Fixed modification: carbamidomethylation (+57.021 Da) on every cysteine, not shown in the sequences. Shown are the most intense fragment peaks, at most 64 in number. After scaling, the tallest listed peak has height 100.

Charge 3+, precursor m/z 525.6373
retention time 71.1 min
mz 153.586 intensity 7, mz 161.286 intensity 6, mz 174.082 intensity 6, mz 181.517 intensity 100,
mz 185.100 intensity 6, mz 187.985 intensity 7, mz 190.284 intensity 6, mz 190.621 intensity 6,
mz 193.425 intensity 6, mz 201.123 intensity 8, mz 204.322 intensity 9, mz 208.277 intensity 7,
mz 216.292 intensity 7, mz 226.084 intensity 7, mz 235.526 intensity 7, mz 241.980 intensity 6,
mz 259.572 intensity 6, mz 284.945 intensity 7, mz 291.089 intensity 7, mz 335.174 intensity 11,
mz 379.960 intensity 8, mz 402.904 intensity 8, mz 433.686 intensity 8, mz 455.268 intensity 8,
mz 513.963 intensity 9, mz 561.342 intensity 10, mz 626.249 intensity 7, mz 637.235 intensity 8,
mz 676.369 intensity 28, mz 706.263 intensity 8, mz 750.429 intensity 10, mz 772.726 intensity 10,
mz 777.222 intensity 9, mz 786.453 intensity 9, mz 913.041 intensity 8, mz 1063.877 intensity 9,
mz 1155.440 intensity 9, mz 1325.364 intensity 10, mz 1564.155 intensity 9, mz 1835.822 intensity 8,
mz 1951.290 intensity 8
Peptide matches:
1. LKWLASSIDILMGK, probability 0.90
Mods: none | Elemental formula: C73H123N17O19S | Error: -0.1 ppm | Matched intensity: 13% | Cleavages seen: 4 of 13 | Source protein: 1,3-beta-glucan synthase (CHLRE_13g574900v5, A0A2K3CZX6) | Position in protein: 2784-2797 | Observed mass: 1573.890 Da
Identified fragments: y6 = 676.369, y3 = 335.174, y5 = 561.342, b7 = 786.453

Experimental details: The sample was prepared from Chlamydomonas reinhardtii. The sample: strain: CC-4422 (dhc1b-3, mt+); genotype: dhc1b-3 temperature-sensitive dynein-2 heavy chain mutant; material: cilia; treatment: 34 °C for 10 hours, in situ DSSO cross-linking; medium: Tris-acetate-phosphate (TAP); extract: DSSO cross-linked peptides, size exclusion chromatography fraction; fraction: SEC C4. Proteins were subjected to digestion with trypsin. Analysis was carried out on Orbitrap Eclipse.